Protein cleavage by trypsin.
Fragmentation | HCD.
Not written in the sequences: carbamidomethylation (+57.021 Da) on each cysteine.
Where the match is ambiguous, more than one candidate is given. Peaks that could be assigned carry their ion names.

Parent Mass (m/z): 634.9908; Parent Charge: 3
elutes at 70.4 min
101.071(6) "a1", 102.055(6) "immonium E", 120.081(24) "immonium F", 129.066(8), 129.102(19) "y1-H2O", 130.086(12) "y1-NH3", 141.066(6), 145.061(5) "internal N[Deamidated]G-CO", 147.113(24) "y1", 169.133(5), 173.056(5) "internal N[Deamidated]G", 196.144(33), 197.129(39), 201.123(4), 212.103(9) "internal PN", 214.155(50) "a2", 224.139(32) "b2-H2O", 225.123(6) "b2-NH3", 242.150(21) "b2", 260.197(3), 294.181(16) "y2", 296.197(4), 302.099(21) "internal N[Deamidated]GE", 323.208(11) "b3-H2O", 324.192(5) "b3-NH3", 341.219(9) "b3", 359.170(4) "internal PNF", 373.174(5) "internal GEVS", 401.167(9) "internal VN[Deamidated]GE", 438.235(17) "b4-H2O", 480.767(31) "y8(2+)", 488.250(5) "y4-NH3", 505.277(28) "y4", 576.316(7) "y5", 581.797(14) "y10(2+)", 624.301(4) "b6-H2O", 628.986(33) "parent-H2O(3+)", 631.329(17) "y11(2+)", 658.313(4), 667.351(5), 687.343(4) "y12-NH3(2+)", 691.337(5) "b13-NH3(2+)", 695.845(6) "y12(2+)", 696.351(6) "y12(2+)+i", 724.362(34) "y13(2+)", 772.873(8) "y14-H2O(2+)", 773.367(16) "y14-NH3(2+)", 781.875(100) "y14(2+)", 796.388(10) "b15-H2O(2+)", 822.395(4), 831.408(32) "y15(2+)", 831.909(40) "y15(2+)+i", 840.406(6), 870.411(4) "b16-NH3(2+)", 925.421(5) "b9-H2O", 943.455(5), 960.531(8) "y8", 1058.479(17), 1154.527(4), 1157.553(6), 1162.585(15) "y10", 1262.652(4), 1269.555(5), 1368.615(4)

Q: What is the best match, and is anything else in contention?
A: QLVN[Deamidated]GEVSDERVAPNFK
Confidence: firm

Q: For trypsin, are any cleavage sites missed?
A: Yes, 1: after R11.

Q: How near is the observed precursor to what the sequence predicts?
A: Computed m/z 634.9900, giving +1.2 ppm error.